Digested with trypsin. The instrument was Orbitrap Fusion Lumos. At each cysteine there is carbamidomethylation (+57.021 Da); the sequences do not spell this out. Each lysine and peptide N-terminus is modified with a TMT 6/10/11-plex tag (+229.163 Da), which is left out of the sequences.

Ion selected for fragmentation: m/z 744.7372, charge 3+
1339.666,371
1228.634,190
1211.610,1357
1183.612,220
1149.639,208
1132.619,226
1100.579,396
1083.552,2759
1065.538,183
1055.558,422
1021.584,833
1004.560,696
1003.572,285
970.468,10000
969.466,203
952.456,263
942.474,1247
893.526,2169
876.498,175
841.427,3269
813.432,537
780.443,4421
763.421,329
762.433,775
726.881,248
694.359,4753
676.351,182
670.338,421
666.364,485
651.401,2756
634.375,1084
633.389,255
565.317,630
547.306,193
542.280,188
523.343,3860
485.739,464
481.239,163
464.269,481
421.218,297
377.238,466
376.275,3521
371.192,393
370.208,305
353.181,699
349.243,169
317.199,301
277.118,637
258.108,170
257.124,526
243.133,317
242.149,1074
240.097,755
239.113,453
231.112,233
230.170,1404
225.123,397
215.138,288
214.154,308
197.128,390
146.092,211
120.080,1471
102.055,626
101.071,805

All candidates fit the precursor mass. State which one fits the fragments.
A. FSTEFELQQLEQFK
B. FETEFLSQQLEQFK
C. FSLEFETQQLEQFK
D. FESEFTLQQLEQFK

A. Series b and y, matched ions: 16 for A, 12 for B, 12 for C and 12 for D.

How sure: very strong
Peak annotations: 376.28 y1 +K | 523.34 y2 +F | 651.40 y3 +Q | 780.44 y4 +E | 893.53 y5 +L | 1021.58 y6 +Q | 1149.64 y7 +Q | 377.24 b1 +F | 464.27 b2 +S | 565.32 b3 +T | 694.36 b4 +E | 841.43 b5 +F | 970.47 b6 +E | 1083.55 b7 +L | 1211.61 b8 +Q | 1339.67 b9 +Q | 633.39 y3-H2O | 634.38 y3-NH3 | 762.43 y4-H2O | 763.42 y4-NH3 | 876.50 y5-NH3 | 1003.57 y6-H2O | 1004.56 y6-NH3 | 1132.62 y7-NH3 | 547.31 b3-H2O | 676.35 b4-H2O | 952.46 b6-H2O | 1065.54 b7-H2O | 349.24 a1 | 666.36 a4 | 813.43 a5 | 942.47 a6 | 1055.56 a7 | 1183.61 a8 | 214.15 int LQ-CO | 215.14 int EL-CO | 225.12 int EL-H2O | 240.10 int EQ-H2O | 242.15 int LQ | 243.13 int EL | 257.12 int QQ | 258.11 int EQ | 277.12 int EF | 353.18 int ELQ-H2O | 370.21 int LQQ | 371.19 int ELQ | 101.07 Q immonium | 102.06 E immonium | 120.08 F immonium | 230.17 tag ion